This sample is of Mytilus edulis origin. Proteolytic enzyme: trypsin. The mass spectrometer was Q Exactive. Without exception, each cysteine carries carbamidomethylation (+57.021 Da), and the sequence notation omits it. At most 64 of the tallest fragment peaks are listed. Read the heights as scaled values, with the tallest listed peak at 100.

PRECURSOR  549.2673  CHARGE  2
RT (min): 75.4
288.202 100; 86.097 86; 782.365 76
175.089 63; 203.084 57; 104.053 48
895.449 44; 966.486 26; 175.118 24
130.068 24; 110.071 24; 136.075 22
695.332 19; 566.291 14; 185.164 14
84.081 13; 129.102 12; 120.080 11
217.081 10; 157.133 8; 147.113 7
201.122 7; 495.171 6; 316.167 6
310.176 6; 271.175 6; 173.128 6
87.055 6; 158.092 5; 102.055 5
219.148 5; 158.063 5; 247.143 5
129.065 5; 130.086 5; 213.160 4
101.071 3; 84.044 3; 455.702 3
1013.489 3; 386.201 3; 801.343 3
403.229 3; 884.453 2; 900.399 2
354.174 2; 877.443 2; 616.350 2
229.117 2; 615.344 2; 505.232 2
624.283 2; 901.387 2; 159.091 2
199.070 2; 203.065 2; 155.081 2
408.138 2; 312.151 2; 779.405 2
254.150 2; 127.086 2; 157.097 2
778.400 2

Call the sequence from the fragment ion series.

The uncharged mass of the precursor at m/z 549.2673 (2+) is 1096.520 Da.

y series, C-terminal end first, starting from the mass of water plus a proton (19.018):
y1 175.118: +156.100 = R
y2 288.202: +113.084 = L/I
y3 403.229: +115.027 = D
y4 566.291: +163.062 = Y
y5 695.332: +129.041 = E
y6 782.365: +87.033 = S
y7 895.449: +113.084 = L/I
y8 966.486: +71.037 = A
From the last y ion to the intact peptide (MH+): 131.04 = M

b ions: N-terminus first, starting mass one proton (1.007):
b2 203.084: +202.077 = possibly A + M, or D + S, or T + T
b3 316.167: +113.083 = L/I

Matched to MALSEYDIR, 1096.522 Da calc. The ladders do not distinguish L from I.

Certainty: 0.99
Fragment assignments:
y1: 175.118
y2: 288.202
y3: 403.229
y4: 566.291
y5: 695.332
y6: 782.365
y7: 895.449
y8: 966.486
b2: 203.084
b3: 316.167
y1-NH3: 158.092
y2-NH3: 271.175
y3-NH3: 386.201
y7-H2O: 877.443
a2: 175.089
internal-LS-CO: 173.128
internal-SE-H2O: 199.070
internal-LS: 201.122
internal-SE: 217.081
internal-DI: 229.117
internal-EYD: 408.138
internal-SEYD: 495.171
imm E-H2O: 84.044
imm L/I: 86.097
imm E: 102.055
imm M: 104.053
imm Y: 136.075